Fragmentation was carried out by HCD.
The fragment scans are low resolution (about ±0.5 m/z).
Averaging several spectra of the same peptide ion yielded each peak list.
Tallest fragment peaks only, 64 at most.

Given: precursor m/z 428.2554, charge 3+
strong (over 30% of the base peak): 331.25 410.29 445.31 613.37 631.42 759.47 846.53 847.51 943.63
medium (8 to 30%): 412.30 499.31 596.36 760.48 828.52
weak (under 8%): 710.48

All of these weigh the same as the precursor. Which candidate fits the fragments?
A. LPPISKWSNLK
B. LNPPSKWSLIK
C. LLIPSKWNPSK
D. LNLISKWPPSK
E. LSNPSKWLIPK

Chosen: C (LLIPSKWNPSK).

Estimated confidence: 99%
Peak assignments: [(331.25, "y3"), (445.31, "y4"), (631.42, "y5"), (759.47, "y6"), (760.48, "y6 13C"), (828.52, "y7-H2O"), (846.53, "y7"), (847.51, "y7 13C"), (943.63, "y8")]